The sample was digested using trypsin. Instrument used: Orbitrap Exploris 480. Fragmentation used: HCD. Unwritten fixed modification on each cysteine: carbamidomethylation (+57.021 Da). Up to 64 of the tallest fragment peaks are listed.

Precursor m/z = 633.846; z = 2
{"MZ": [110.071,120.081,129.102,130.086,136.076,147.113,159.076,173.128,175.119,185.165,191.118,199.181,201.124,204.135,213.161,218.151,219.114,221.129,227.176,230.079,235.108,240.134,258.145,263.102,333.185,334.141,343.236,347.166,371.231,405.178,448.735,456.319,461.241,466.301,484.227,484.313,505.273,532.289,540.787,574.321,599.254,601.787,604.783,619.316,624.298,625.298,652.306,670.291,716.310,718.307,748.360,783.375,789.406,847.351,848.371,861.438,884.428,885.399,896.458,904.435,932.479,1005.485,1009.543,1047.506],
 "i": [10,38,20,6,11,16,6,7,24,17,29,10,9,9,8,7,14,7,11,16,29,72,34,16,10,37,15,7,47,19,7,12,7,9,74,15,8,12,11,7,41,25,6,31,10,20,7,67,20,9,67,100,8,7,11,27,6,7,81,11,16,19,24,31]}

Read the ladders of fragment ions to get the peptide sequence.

The neutral mass of the precursor (m/z 633.846, 2+) is 1265.677 Da.

In the y series, reading runs from the C-terminus and begins at water plus a proton (19.018):
y1 175.119: +156.101 = R
y3 347.166: +172.047 = a gap (could be D + G, in either order)
y4 484.227: +137.061 = H
y5 599.254: +115.027 = a gap consistent with D
y6 670.291: +71.037 = A
y7 783.375: +113.084 = L/I
y8 896.458: +113.083 = L/I
y9 1009.543: +113.085 = L/I
MH+ minus the last y ion: 257.14 = a gap (could be E + K, or R + T, in either order)

b-ion series, N-terminus onward, starting at 1.007 (a proton):
b2 159.076: +158.069 = a gap (could be A + S, or G + T, in either order)
b3 258.145: +99.069 = V
b4 371.231: +113.086 = L/I
b5 484.313: +113.082 = L/I

So far the sequence reads [gap 158.069]VLLLA[gap 115.027]H[gap 172.047]R, with masses in place of the unread parts. I and L are not distinguished.

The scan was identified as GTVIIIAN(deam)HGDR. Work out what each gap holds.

- GT: calculated 158.069, observed 158.069
- N(deam): calculated 115.027, observed 115.027
- GD: calculated 172.048, observed 172.047
Whole peptide: calculated 1265.673 Da, measured 1265.677.

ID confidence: high
Fragment assignments: 110.071 = H immonium; 159.076 = b2; 173.128 = internal TV-CO; 175.119 = y1; 185.165 = internal VI-CO; 199.181 = internal II-CO; 201.124 = internal TV; 213.161 = internal VI; 227.176 = internal II; 240.134 = b3-H2O; 258.145 = b3; 343.236 = a4; 347.166 = y3; 371.231 = b4; 448.735 = y8²⁺; 456.319 = a5; 466.301 = b5-H2O; 484.227 = y4; 484.313 = b5; 505.273 = y9²⁺; 599.254 = y5; 670.291 = y6; 783.375 = y7; 896.458 = y8; 1009.543 = y9